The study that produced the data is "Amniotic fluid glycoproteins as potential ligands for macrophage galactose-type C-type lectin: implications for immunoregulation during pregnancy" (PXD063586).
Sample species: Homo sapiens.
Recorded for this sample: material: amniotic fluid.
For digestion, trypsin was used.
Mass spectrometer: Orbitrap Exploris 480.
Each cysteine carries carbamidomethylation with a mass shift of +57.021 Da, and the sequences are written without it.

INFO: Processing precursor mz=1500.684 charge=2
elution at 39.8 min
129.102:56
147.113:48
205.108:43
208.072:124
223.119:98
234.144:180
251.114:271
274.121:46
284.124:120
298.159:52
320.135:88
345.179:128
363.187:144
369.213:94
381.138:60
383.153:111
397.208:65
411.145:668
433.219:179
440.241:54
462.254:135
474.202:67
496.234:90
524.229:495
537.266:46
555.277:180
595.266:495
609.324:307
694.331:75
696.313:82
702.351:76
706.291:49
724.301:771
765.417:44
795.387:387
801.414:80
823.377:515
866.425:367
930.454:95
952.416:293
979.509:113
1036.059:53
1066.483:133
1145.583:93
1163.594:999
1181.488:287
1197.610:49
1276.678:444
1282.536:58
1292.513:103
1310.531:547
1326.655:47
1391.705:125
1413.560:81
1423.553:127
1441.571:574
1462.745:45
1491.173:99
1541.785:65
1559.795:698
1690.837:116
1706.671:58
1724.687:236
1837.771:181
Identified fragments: 1163.59 -> y(11)+ | 724.30 -> b(6)+ | 1559.80 -> y(15)+ | 411.15 -> b(3)+ | 1441.57 -> b(12)+ | 1310.53 -> b(11)+ | 823.38 -> b(7)+ | 524.23 -> b(4)+ | 595.27 -> b(5)+ | 1276.68 -> y(12)+ | 795.39 -> y(7)+ | 866.43 -> y(8)+ | 609.32 -> y(5)+ | 952.42 -> b(8)+ | 1181.49 -> b(10)+ | 251.11 -> b(2)+ | 1724.69 -> b(15)+ | 1837.77 -> b(16)+ | 555.28 -> internal PSLAAD | 234.14 -> y(2)+ | 363.19 -> y(3)+ | 462.25 -> y(4)+ | 345.18 -> y(3)-H2O+ | 1423.55 -> b(12)-H2O+ | 1391.71 -> y(13)+ | 284.12 -> internal PAD | 1690.84 -> y(16)+ | 979.51 -> y(9)+ | 383.15 -> a(3)+ | 1292.51 -> b(11)-H2O+ | 223.12 -> a(2)+ | 369.21 -> internal PSLA | 1145.58 -> y(11)-H2O+ | 496.23 -> a(4)+ | 696.31 -> a(6)+ | 474.20 -> internal CIAE | 397.21 -> internal PADL | 1541.79 -> y(15)-H2O+ | 1282.54 -> a(11)+ | 1706.67 -> b(15)-H2O+ | 129.10 -> y(1)-H2O+ | 706.29 -> b(6)-H2O+ | 147.11 -> y(1)+ | 274.12 -> internal CI | 1462.75 -> y(14)+
What it could be: {"(+26)-SHCIAEVENDEMPADLPSLAADFVESK": "very likely"}
Calculated mass: 2999.3529 Da
Explained intensity: 88%
Bond coverage: 22 of 26
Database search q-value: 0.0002
Organism: Homo sapiens
Order not shown by the fragments: S1-H2, N9-D10, P17-S18, A21-D22